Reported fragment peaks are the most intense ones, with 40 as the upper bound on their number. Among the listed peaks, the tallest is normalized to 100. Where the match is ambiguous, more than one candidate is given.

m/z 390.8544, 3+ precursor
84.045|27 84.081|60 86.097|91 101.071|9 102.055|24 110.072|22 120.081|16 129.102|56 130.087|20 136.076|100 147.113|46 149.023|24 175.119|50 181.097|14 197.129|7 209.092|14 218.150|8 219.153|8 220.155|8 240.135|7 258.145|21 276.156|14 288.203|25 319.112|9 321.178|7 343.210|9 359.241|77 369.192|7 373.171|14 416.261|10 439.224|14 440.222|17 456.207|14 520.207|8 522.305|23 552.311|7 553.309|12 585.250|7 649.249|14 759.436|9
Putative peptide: KEDM(ox)EYALR
Probability correct: 99%
Alternatives: none
PTMs: oxidation on M4
Error: +2.3 ppm
Backbone bonds with an ion: 7 of 8
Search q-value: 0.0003
Neutral mass: 1169.541 Da
Peak identities: 84.045 [immonium E-18], 84.081 [immonium K-17], 86.097 [immonium L/I], 102.055 [immonium E], 136.076 [immonium Y], 175.119 [y1], 240.135 [b2-18], 258.145 [b2], 288.203 [y2], 359.241 [y3], 373.171 [b3], 456.207 [b4-64], 520.207 [b4], 522.305 [y4], 585.250 [b5-64], 649.249 [b5]

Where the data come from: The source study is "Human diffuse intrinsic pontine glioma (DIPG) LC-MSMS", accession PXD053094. The sample was taken from Homo sapiens. Sample conditions: material: anti-Flag immunoprecipitate from whole-cell lysate; extract: Flag affinity pull-down, SDS-PAGE gel bands. The proteins underwent trypsin digestion. Which instrument and fragmentation? Q Exactive HF and HCD.